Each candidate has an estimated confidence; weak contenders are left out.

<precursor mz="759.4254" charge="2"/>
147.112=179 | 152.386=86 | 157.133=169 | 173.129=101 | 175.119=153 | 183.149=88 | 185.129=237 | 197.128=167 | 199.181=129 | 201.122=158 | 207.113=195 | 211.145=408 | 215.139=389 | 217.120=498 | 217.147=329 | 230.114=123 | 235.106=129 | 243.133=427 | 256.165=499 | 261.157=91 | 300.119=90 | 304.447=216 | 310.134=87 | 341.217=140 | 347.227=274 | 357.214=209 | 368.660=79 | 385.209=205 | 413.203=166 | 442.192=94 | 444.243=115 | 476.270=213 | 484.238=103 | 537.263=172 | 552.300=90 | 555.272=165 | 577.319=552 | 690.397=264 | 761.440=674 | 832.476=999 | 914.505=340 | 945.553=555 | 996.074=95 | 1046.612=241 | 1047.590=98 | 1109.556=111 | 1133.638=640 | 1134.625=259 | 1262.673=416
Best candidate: ALATSEAKVQQLMK
Est. probability: 90%
Not ruled out: none close
Mods: none
Elemental formula: C65H116N18O21S
Cleavages seen: 6 of 13
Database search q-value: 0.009
Source protein: ARF GTPase-activating protein GIT1 (GIT1, Q9Y2X7)
Position in protein: 432-445
Taxon: Homo sapiens
What each peak is: 147.11 is y1, 157.13 is a2, 185.13 is b2, 256.17 is b3, 357.21 is b4, 444.24 is b5, 555.27 is b6-H2O, 945.55 is y8, 1262.67 is y11

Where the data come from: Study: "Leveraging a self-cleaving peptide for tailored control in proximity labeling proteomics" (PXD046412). Derived from Homo sapiens. Sample details: material: cells; extract: streptavidin pull-down of biotinylated proteins. Peptides were generated by digestion with trypsin. Instrument used: Q Exactive HF. Fragments with a clear isotope pattern were recalculated as singly charged ions.